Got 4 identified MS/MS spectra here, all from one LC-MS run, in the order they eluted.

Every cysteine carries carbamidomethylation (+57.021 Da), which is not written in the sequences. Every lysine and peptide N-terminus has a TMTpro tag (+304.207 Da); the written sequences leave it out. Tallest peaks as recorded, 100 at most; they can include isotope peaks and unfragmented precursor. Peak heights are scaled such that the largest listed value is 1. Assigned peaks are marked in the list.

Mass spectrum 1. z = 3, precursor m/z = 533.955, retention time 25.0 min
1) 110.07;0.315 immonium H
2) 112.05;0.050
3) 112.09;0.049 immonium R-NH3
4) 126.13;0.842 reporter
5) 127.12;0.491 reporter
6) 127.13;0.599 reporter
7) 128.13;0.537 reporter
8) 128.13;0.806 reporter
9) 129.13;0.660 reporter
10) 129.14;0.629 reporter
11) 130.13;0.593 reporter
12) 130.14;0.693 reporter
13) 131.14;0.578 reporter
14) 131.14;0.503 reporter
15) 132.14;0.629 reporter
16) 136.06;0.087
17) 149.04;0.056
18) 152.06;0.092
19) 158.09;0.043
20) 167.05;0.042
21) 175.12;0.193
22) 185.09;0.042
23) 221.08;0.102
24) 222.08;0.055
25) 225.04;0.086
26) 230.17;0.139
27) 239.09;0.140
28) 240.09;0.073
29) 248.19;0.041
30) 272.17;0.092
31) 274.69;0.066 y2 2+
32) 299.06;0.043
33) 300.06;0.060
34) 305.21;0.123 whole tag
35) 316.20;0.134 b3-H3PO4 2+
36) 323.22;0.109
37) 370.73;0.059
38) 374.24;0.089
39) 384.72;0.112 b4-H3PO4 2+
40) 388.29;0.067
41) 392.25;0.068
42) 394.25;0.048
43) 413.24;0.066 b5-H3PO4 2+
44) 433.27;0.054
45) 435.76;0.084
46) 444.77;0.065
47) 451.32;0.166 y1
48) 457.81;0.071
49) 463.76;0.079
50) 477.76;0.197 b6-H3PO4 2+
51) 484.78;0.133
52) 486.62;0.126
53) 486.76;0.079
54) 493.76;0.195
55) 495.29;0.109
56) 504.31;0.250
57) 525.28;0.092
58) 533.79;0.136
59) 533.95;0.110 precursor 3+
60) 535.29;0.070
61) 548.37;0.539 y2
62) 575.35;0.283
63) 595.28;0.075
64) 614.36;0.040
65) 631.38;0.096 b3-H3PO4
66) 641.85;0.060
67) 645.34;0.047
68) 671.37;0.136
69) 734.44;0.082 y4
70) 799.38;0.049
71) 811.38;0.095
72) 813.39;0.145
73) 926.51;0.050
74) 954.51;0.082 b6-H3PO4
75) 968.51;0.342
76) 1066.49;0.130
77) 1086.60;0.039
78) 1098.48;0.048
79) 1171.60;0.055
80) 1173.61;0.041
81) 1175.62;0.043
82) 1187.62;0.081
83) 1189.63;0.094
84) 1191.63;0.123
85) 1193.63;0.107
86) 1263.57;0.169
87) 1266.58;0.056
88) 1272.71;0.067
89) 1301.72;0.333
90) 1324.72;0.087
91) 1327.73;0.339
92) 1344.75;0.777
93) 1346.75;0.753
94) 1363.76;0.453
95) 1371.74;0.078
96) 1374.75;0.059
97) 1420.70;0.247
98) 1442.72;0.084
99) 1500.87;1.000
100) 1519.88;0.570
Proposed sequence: RTS[+79.9663]HGEPK (confidence 0.95)
Intensity explained: 48%
Bond coverage: 3 of 7
Precursor neutral mass: 1598.843 Da

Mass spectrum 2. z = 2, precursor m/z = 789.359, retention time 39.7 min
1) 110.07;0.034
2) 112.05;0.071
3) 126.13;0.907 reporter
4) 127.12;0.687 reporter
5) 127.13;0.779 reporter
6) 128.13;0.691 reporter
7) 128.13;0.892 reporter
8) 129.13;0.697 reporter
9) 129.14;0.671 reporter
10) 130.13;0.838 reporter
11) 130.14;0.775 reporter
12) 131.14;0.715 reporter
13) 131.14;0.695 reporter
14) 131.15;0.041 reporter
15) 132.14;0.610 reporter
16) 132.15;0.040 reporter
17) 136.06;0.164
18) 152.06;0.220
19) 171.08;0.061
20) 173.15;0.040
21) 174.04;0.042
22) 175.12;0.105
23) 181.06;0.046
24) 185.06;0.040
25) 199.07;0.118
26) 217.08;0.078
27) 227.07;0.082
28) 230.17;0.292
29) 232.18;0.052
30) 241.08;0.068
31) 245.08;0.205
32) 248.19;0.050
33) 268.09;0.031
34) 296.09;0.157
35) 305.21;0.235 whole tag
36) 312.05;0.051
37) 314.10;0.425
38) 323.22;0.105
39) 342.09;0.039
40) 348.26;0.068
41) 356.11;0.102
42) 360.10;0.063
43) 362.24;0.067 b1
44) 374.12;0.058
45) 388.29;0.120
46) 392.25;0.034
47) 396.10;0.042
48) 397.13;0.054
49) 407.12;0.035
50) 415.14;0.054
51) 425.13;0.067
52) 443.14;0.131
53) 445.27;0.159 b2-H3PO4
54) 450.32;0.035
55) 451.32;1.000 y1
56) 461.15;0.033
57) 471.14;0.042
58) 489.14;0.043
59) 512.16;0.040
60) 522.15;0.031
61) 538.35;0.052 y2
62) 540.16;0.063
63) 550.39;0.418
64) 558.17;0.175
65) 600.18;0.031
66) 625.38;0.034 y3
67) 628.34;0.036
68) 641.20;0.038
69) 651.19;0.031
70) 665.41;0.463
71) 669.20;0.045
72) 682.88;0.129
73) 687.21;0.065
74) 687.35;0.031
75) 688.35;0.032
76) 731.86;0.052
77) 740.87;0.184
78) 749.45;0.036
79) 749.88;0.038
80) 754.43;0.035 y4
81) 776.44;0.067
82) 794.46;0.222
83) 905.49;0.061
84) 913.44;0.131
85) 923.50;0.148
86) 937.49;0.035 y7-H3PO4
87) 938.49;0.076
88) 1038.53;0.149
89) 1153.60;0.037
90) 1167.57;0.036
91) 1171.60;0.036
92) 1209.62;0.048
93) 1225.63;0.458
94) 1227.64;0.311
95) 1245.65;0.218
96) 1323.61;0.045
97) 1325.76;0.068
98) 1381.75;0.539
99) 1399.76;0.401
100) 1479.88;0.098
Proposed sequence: GT[+79.9663]GGS[+79.9663]ESSK (confidence 0.85)
Intensity explained: 55%
Bond coverage: 5 of 8
Precursor neutral mass: 1576.703 Da

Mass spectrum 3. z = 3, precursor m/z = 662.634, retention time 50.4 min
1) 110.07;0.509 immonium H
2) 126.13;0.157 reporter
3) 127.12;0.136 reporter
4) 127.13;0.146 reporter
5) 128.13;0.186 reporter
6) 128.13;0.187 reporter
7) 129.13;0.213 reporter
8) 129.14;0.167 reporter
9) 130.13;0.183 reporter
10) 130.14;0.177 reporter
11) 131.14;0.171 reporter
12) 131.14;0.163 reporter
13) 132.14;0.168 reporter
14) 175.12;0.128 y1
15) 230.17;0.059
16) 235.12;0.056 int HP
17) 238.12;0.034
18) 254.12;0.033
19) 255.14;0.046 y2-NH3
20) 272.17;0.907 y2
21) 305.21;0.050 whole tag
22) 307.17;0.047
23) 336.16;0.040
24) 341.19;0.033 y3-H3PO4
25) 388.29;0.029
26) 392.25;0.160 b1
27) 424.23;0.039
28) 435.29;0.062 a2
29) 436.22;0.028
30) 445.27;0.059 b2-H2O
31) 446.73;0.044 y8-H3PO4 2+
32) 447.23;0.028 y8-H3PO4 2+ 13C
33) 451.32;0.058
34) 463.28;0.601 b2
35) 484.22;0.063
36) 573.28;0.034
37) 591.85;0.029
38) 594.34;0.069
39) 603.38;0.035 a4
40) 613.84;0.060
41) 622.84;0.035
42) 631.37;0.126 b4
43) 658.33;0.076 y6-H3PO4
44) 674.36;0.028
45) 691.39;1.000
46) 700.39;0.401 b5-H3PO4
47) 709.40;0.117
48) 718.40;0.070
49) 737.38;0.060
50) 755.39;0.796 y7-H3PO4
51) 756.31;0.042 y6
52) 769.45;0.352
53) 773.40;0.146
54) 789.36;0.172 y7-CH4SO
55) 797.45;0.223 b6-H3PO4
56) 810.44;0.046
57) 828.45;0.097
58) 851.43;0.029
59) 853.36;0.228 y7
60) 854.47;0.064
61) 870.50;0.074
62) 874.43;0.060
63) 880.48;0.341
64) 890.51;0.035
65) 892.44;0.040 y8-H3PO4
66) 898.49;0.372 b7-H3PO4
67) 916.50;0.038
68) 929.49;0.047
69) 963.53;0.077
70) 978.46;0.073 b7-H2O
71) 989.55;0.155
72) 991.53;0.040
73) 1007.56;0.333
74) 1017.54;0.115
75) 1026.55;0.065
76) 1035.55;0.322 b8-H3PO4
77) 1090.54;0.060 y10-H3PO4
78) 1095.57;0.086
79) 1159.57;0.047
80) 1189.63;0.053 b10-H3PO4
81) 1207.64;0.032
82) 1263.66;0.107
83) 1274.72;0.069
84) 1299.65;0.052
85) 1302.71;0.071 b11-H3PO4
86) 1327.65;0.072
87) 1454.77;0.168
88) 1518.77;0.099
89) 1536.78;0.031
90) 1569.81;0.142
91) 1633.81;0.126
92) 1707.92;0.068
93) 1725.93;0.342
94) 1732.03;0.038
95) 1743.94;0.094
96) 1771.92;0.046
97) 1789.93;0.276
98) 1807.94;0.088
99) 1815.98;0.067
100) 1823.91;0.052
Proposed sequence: SAPAS[+79.9663]PTHPGLM[+15.9949]S[+79.9663]PR (confidence 0.99)
Intensity explained: 56%
Bond coverage: 7 of 14
Precursor neutral mass: 1984.880 Da

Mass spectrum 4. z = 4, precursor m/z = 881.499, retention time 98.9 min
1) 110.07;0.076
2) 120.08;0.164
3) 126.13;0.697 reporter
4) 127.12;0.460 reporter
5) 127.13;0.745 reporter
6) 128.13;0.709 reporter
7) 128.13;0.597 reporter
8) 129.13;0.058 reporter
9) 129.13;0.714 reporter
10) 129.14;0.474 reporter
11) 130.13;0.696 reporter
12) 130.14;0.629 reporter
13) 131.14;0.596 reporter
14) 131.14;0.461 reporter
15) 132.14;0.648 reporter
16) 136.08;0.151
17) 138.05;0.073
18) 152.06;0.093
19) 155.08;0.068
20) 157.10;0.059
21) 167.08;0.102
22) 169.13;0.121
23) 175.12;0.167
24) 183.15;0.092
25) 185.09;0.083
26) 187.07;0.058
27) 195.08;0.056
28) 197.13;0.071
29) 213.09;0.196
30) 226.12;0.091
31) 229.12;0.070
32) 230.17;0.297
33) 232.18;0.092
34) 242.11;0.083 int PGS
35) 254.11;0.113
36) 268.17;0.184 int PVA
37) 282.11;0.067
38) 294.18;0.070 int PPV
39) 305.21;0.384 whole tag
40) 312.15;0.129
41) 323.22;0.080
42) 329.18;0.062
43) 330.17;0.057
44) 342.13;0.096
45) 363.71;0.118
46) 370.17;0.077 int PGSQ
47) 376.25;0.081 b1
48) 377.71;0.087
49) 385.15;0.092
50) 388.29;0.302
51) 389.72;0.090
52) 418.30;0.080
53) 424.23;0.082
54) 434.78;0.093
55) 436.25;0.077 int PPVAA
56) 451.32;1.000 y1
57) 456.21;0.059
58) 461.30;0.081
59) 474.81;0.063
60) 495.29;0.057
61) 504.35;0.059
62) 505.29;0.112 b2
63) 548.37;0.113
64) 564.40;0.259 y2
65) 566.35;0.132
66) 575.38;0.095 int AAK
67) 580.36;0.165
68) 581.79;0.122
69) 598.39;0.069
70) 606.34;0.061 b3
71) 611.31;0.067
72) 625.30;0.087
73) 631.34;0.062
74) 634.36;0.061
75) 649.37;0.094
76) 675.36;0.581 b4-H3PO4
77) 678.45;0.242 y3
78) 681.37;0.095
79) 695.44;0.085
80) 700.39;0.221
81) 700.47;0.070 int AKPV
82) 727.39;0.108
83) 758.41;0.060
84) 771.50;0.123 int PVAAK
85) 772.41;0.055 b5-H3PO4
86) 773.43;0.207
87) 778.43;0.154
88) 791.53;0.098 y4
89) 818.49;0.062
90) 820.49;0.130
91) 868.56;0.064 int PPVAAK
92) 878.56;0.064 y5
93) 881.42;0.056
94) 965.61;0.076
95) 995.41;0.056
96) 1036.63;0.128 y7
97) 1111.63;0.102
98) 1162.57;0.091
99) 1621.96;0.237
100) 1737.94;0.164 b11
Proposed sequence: AETS[+79.9663]PPPVAAKPVALPGSQGTSLNLK (confidence 0.98)
Intensity explained: 63%
Bond coverage: 10 of 25
Precursor neutral mass: 3521.967 Da

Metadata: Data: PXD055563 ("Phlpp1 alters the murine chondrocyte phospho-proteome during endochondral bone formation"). In terms of species, the sample is from Mus musculus. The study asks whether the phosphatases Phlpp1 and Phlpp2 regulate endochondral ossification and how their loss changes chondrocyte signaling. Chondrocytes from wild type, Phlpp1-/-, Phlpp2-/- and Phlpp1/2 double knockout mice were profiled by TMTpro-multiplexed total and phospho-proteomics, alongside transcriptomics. Sample details: material: chondrocytes; extract: phosphopeptide enriched (Fe-NTA); fraction: 08. Proteins were proteolysed with trypsin. These spectra were measured on Orbitrap Fusion Lumos.